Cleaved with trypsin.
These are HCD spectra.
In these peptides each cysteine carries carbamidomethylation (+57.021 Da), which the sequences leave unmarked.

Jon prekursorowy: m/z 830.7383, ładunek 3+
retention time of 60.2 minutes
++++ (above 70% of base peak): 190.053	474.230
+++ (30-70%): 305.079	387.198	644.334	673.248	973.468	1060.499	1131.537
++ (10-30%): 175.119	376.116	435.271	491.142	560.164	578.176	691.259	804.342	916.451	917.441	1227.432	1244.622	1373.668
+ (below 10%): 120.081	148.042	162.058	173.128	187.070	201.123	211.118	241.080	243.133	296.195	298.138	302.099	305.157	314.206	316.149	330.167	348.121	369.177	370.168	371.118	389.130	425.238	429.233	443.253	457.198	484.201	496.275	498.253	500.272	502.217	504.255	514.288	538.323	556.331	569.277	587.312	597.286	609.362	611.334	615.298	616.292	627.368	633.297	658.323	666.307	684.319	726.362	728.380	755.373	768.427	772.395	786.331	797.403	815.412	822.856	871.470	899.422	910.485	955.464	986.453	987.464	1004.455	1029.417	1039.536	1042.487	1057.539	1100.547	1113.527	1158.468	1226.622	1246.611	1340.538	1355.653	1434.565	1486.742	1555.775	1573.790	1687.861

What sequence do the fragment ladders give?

The precursor appears at m/z 830.7383 with charge 3+; its neutral mass is 2489.193 Da.

The y series is read from the C-terminus and starts from water plus a proton (19.018):
y1 175.119: +156.101 = R
y3 387.198: +212.079 = a gap (could be D + P, in either order)
y4 474.230: +87.032 = S
y5 587.312: +113.082 = L/I
y6 644.334: +57.022 = G
y7 772.395: +128.061 = Q
y9 916.451: +144.056 = a gap (could be G + S, in either order)
y10 973.468: +57.017 = G
y11 1060.499: +87.031 = S
y12 1131.537: +71.038 = A
y13 1244.622: +113.085 = L/I
y14 1373.668: +129.046 = E
y15 1486.742: +113.074 = L/I
y16 1573.790: +87.048 = S
Between the last y ion and the whole peptide (MH+): 916.41 = a gap, left open

b ladder (N-terminus first), start = proton (1.007):
b1 190.053: +189.046 = M(+15.99) with the terminal +42.01
b2 305.079: +115.026 = D
b3 376.116: +71.037 = A
b4 491.142: +115.026 = D
b5 578.176: +87.034 = S
b6 691.259: +113.083 = L/I
b7 804.342: +113.083 = L/I
b9 1004.455: +200.113 = a gap (could be L/I + S, or T + V, in either order)

Between the cleavages of b 804.342 and y 1573.790, by the precursor mass: 113.08 = L/I

From these steps alone: (ac)-M(ox)DADSLLLSLELASG(144.056 Da)QGLS(212.079 Da)R. L = Leu or Ile.

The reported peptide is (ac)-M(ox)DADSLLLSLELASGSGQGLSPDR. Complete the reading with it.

- SG: calculated 144.053, observed 144.056
- PD: calculated 212.080, observed 212.079
Calculated mass 2489.196 Da; observed 2489.193 Da.

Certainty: 99%
Assigned peaks: 162.058 (a1) | 173.128 (int(SL-28)) | 175.119 (y1) | 187.070 (int(DA)) | 190.053 (b1) | 201.123 (int(SL)) | 241.080 (b2-64) | 243.133 (int(LE)) | 296.195 (int(SLL-18)) | 298.138 (int(DSL-18)) | 302.099 (int(DAD)) | 305.079 (b2) | 314.206 (int(SLL)) | 316.149 (int(DSL)) | 330.167 (int(SLE)) | 348.121 (a3) | 370.168 (y3-17) | 376.116 (b3) | 387.198 (y3) | 389.130 (int(DADS)) | 429.233 (int(DSLL)) | 443.253 (int(LSLE)) | 457.198 (y4-17) | 474.230 (y4) | 491.142 (b4) | 560.164 (b5-18) | 578.176 (b5) | 587.312 (y5) | 644.334 (y6) | 673.248 (b6-18) | 691.259 (b6) | 755.373 (y7-17) | 772.395 (y7) | 786.331 (b7-18) | 804.342 (b7) | 899.422 (b8-18) | 916.451 (y9) | 955.464 (y10-18) | 973.468 (y10) | 986.453 (b9-18) | 987.464 (b9-18+i) | 1004.455 (b9) | 1042.487 (y11-18) | 1060.499 (y11) | 1113.527 (y12-18) | 1131.537 (y12) | 1244.622 (y13) | 1355.653 (y14-18) | 1373.668 (y14) | 1486.742 (y15) | 1555.775 (y16-18) | 1573.790 (y16)